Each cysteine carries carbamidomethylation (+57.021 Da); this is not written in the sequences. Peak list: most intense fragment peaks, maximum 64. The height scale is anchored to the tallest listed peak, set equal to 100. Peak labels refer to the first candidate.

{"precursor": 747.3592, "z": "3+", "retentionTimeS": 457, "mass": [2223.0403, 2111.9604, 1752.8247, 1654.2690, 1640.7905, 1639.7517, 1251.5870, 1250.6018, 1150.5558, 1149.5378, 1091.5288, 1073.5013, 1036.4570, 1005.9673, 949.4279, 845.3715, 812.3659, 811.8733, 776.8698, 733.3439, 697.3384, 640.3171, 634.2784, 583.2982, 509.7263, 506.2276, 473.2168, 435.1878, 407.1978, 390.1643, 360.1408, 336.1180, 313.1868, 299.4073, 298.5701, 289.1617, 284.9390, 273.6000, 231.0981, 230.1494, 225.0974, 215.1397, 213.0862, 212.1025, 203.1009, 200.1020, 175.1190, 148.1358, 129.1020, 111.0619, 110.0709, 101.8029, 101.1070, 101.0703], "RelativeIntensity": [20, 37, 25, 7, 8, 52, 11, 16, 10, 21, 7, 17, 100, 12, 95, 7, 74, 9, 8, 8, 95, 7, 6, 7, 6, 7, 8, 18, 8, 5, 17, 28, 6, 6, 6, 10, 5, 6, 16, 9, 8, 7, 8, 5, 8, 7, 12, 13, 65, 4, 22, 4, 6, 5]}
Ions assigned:
101.0703 imm Q
101.1070 a1+
110.0709 imm H
175.1190 y1+
203.1009 TE-CO internal
213.0862 TE-H2O internal
215.1397 TL internal
225.0974 SH internal
230.1494 b2+
231.0981 TE internal
289.1617 y2+
360.1408 TEE internal
390.1643 SSSQ internal
509.7263 y9-H2O++
583.2982 y4+
640.3171 y5+
697.3384 y6+
733.3439 y13++
776.8698 y14++
811.8733 y15-NH3++
812.3659 y7+
949.4279 y8+
1005.9673 y18++
1036.4570 y9+
1073.5013 b10-H2O+
1091.5288 b10+
1149.5378 y10+
1250.6018 y11+
1639.7517 y15+
1752.8247 y16+
2111.9604 y19+
Top hit: KTEELSSSQTLSHDGGFFNR, probability 0.99
Monoisotopic mass: 2239.0505 Da; Bond coverage: 16 of 19; Order not shown by the fragments: S8-Q9

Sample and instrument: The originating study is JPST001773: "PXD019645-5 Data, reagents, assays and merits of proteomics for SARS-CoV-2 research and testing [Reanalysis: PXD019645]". Proteins were cut into peptides with trypsin. Which instrument? Orbitrap Fusion Lumos.